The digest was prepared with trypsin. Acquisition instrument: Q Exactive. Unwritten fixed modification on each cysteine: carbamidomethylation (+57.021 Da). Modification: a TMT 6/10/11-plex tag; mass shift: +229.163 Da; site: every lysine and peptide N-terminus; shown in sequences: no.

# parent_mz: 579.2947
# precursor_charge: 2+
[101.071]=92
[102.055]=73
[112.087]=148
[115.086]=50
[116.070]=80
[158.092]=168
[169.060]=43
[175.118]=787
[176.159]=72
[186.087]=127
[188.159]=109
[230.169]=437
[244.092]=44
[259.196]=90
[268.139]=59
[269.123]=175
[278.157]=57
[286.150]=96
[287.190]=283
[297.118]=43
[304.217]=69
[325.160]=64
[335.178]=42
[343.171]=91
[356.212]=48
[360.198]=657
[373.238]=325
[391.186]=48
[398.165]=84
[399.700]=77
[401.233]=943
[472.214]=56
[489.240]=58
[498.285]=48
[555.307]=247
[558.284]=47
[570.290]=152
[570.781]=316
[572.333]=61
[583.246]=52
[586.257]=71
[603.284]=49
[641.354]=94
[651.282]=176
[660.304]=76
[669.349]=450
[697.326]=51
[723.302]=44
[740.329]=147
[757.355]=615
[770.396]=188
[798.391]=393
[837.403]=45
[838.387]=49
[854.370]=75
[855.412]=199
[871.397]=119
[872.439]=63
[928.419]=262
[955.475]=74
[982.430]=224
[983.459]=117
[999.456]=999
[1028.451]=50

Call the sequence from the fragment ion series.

With m/z 579.2947 and charge 2+, the precursor has a neutral mass of 1156.575 Da.

The y ladder begins at 19.018 (water plus a proton) and is read from the C-terminus:
y1 175.118: +156.100 = R
y3 360.198: +185.080 = a gap consistent with A + N, or G + Q
y4 489.240: +129.042 = E
y5 603.284: +114.044 = N
y6 660.304: +57.020 = G
y7 757.355: +97.051 = P
y8 871.397: +114.042 = N
Difference between MH+ and the last y ion: 286.19 = G with the terminal +229.16

b series, N-terminal end first, starting from the mass of a proton (1.007):
b1 287.190: +286.183 = G with the terminal +229.16
b2 401.233: +114.043 = N
b3 498.285: +97.052 = P
b4 555.307: +57.022 = G
b5 669.349: +114.042 = N
b6 798.391: +129.042 = E
b7 855.412: +57.021 = G
From the end of the b ladder to the whole peptide (MH+, less water): 284.16 = a gap consistent with Q + R

Given the precursor mass, the b ion at 855.412 and the y ion at 175.118 break bonds that are 128.06 apart: Q

The peptide that matches is GNPGNEGQR, with a calculated mass of 1156.579 Da.

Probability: 99%
Identified fragments:
401.233,b2
175.118,y1
360.198,y3
757.355,y7
669.349,b5
230.169,cleaved tag
798.391,b6
373.238,a2
570.781,prec-NH3²⁺
287.190,b1
555.307,b4
855.412,b7
770.396,a6
269.123,int. NPG
158.092,y1-NH3
570.290,prec-H2O²⁺
112.087,imm R-NH3
740.329,y7-NH3
186.087,int. GQ
871.397,y8
286.150,y2-NH3
641.354,a5
101.071,imm Q
343.171,y3-NH3
259.196,a1
398.165,int. PGNE
660.304,y6
854.370,y8-NH3
102.055,imm E
586.257,y5-NH3
489.240,y4
472.214,y4-NH3
583.246,int. PGNEGQ
838.387,b7-NH3
603.284,y5
498.285,b3
837.403,b7-H2O
244.092,int. NE